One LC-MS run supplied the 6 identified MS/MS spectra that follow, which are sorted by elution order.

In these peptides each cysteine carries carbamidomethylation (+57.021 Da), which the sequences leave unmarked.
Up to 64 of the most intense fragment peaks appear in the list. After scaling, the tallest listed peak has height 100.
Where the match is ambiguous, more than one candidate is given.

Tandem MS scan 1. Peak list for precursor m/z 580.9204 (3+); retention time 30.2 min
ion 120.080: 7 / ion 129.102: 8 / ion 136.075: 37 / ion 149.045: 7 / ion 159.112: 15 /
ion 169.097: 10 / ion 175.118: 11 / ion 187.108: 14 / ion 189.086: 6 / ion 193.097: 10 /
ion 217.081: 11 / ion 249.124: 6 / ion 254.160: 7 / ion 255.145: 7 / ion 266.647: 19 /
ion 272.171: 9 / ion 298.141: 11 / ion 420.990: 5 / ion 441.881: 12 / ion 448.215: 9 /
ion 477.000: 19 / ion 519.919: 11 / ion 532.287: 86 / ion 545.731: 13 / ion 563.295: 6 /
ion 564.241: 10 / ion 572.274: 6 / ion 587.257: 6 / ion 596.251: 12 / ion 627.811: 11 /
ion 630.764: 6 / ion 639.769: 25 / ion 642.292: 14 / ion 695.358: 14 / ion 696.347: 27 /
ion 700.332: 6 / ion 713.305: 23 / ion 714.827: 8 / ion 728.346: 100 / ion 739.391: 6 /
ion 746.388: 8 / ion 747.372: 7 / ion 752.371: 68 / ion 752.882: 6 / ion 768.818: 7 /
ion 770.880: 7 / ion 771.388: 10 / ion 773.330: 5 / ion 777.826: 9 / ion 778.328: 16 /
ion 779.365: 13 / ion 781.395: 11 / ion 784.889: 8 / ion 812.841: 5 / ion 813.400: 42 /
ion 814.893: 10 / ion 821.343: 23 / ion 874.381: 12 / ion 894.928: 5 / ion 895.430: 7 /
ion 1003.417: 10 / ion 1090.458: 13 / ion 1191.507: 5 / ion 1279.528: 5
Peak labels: 175.118 = y1 +R; 448.215 = y4 +SAD; 642.292 = y6 +GH; 773.330 = y7 +M; 874.381 = y8 +T; 1003.417 = y9 +E; 1090.458 = y10 +S; 545.731 = y10(2+); 1191.507 = y11 +T; 596.251 = y11(2+); 639.769 = y12(2+) +S; 713.305 = y13(2+) +F; 777.826 = y14(2+) +E; 821.343 = y15(2+) +S; 187.108 = b2 +VS; 587.257 = y11-H2O(2+); 630.764 = y12-H2O(2+); 768.818 = y14-H2O(2+); 812.841 = y15-NH3(2+); 169.097 = b2-H2O; 298.141 = b3-H2O; 159.112 = a2; 120.080 = imm(F); 778.328 = y14(2+) iso1
Matches: {"VSEFSTSETMGHSADR": "very high, 99%"}
Molecular formula: C70H109N21O29S
Share of listed intensity explained: 30%
Bonds covered: 12 of 15
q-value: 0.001

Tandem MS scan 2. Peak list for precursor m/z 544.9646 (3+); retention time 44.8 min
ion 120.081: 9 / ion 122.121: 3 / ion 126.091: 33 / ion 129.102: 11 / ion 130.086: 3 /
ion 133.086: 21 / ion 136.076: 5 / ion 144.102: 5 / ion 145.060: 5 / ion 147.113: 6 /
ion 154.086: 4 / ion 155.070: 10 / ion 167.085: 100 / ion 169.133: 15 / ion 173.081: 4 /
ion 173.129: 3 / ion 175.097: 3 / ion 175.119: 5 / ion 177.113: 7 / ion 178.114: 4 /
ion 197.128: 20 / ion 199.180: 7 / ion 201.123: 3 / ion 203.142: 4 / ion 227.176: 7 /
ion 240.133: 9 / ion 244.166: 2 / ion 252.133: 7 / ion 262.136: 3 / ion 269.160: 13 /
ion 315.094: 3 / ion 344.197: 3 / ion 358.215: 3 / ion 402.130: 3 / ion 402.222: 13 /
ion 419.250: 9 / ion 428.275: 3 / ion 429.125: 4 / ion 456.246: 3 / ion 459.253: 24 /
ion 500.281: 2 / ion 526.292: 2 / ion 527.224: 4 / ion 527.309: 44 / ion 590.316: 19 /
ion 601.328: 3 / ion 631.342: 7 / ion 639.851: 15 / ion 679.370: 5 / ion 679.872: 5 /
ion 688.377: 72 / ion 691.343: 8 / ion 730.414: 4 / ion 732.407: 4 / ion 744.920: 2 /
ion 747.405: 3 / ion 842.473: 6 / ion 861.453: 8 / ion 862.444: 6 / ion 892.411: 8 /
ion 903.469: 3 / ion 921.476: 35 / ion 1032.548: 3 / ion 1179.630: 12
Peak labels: 147.113 = y1 +K; 842.473 = y7; 1032.548 = y8 +W(kyn); 1179.630 = y9 +F; 590.316 = y9(2+); 639.851 = y10(2+) +V; 688.377 = y11(2+) +P; 459.253 = y11(3+); 744.920 = y12(2+) +I; 145.060 = b2 +GS; 601.328 = b6; 129.102 = y1-H2O; 130.086 = y1-NH3; 631.342 = y10-NH3(2+); 679.370 = y11-H2O(2+); 679.872 = y11-NH3(2+); 240.133 = b3-H2O; 344.197 = internal-PVF; 120.081 = imm(F)
Matches: {"GSIPVFW(kyn)SQRPNLK": "high, 90%"}
Molecular formula: C75H117N21O20
Share of listed intensity explained: 32%
Bonds covered: 7 of 13
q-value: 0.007

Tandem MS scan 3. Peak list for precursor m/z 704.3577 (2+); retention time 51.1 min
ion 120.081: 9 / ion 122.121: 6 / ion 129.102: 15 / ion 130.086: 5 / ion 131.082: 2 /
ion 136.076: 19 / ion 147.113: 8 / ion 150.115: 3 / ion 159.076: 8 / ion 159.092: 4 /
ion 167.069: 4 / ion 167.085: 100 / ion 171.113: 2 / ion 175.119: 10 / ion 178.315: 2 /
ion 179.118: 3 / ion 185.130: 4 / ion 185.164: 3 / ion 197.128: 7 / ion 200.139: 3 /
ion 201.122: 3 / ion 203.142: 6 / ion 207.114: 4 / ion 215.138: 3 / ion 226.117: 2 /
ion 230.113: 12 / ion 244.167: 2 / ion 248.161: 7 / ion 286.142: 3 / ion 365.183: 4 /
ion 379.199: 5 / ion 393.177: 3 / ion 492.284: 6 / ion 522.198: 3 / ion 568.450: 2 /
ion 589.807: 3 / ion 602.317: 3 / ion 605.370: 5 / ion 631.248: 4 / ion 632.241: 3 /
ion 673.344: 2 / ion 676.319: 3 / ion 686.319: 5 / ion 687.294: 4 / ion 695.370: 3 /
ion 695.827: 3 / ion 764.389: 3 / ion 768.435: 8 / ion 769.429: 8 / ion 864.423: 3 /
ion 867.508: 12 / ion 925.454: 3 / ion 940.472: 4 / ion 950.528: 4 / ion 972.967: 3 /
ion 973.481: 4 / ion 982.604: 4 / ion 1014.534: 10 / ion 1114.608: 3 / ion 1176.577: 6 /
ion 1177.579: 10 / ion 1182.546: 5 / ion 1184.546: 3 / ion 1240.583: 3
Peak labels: 147.113 = y1 +K; 248.161 = y2 +T; 379.199 = y3 +M; 492.284 = y4 +L; 605.370 = y5 +I; 768.435 = y6 +Y; 867.508 = y7 +V; 1014.534 = y8 +M(ox); 159.076 = b2 +TG; 230.113 = b3 +A; 393.177 = b4 +Y; 129.102 = y1-H2O; 130.086 = y1-NH3; 522.198 = b5-H2O; 131.082 = a2; 365.183 = a4; 136.076 = imm(Y)
Matches: {"TGAYM(ox)VYILMTK selected as M+1": "very high, 99%"}
Molecular formula: C64H103N13O18S2
Share of listed intensity explained: 32%
Bonds covered: 10 of 11
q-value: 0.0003

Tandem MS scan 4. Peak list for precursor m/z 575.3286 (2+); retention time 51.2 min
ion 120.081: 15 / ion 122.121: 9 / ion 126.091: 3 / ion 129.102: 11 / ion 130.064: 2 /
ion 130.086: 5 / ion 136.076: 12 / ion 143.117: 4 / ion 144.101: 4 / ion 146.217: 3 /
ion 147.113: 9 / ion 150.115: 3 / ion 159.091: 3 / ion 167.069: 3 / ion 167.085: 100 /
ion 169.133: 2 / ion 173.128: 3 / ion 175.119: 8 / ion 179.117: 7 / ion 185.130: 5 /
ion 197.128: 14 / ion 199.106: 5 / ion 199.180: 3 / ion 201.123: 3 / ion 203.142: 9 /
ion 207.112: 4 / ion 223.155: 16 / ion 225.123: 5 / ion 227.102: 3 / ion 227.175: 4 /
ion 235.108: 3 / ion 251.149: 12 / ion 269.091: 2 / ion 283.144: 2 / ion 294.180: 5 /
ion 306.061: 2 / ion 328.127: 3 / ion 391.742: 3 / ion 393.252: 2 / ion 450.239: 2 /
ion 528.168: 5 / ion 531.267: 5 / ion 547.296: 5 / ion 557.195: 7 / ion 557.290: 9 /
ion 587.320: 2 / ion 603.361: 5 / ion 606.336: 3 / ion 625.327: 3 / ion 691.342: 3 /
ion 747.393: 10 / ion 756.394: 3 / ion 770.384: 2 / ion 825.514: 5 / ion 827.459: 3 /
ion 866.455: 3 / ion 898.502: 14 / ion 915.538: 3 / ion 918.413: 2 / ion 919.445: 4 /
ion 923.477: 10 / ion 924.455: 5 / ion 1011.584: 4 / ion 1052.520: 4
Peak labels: 147.113 = y1 +K; 294.180 = y2 +F; 393.252 = y3 +V; 827.459 = y7; 898.502 = y8 +A; 1011.584 = y9 +I; 251.149 = b2 +HI; 756.394 = b7; 129.102 = y1-H2O; 130.086 = y1-NH3; 223.155 = a2; 120.081 = imm(F)
Matches: {"HIASFLSVFK selected as M+1": "very high, 99%"}
Molecular formula: C56H85N13O13
Share of listed intensity explained: 23%
Bonds covered: 6 of 9
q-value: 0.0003

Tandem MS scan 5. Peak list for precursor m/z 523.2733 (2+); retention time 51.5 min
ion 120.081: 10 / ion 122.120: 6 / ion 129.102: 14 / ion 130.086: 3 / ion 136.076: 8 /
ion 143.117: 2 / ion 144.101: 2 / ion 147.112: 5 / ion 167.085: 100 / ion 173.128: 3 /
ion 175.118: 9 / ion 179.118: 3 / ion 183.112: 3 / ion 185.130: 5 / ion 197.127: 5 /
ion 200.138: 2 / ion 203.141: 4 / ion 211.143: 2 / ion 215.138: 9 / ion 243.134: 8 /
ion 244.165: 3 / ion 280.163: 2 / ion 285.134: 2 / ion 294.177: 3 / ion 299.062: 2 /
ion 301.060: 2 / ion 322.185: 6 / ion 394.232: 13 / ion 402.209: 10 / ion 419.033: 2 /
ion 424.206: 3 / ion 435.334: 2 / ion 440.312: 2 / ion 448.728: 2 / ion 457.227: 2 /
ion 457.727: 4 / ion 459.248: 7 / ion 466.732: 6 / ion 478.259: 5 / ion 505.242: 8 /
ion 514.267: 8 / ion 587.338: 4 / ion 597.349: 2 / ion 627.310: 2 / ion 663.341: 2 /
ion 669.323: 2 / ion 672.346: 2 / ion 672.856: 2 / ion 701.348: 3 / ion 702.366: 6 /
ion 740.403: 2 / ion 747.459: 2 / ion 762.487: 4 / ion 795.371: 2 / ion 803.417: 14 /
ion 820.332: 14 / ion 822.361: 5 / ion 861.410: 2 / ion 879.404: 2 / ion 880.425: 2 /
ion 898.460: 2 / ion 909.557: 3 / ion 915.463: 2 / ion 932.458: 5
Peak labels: 175.118 = y1 +R; 322.185 = y2 +F; 459.248 = y3 +H; 587.338 = y4 +K; 294.177 = y4(2+); 702.366 = y5 +D; 803.417 = y6 +T; 402.209 = y6(2+); 932.458 = y7 +E; 466.732 = y7(2+); 243.134 = b2 +LE; 457.727 = y7-H2O(2+); 215.138 = a2; 514.267 = parent-H2O(2+); 120.081 = imm(F)
Matches: {"LETDKHFR": "very high, 99%"}
Molecular formula: C46H72N14O14
Share of listed intensity explained: 28%
Bonds covered: 7 of 7
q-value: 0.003

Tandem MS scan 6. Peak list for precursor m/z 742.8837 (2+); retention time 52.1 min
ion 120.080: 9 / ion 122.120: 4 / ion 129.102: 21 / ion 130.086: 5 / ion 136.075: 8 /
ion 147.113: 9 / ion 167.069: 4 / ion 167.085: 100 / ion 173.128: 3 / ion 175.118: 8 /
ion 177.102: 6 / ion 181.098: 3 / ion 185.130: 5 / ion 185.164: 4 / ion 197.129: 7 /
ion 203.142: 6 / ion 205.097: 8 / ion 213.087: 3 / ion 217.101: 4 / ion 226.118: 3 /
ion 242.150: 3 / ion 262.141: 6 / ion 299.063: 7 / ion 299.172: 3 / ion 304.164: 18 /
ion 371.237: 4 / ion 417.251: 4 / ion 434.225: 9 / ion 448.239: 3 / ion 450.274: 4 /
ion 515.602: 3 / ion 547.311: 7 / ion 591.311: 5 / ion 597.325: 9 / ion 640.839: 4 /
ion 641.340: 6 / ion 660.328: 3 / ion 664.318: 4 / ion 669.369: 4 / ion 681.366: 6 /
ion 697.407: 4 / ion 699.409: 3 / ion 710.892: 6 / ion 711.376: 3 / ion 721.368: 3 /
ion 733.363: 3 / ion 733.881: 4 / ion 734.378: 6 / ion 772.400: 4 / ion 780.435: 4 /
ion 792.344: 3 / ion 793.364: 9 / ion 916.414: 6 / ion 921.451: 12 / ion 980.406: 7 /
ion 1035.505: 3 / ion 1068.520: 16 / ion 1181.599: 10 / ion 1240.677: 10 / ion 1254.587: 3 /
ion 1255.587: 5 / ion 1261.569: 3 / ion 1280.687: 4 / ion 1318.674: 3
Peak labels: 147.113 = y1 +K; 262.141 = y2 +D; 448.239 = y4 +SV; 664.318 = y6 +SE; 793.364 = y7 +E; 921.451 = y8 +K; 1068.520 = y9 +F; 1181.599 = y10 +L; 591.311 = y10(2+); 1280.687 = y11 +V; 640.839 = y11(2+); 205.097 = b2 +GF; 304.164 = b3 +V; 417.251 = b4 +L; 129.102 = y1-H2O; 130.086 = y1-NH3; 177.102 = a2; 733.881 = parent-H2O(2+); 734.378 = parent-NH3(2+); 120.080 = imm(F); 641.340 = y11(2+) iso1
Matches: {"GFVLFKESESVDK": "very high, 99%"}
Molecular formula: C68H105N15O22
Share of listed intensity explained: 36%
Bonds covered: 9 of 12
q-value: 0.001

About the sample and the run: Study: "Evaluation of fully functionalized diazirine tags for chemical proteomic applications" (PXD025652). The sample was obtained from Homo sapiens. The proteins had been digested by trypsin. Acquired on Orbitrap Fusion Lumos with HCD.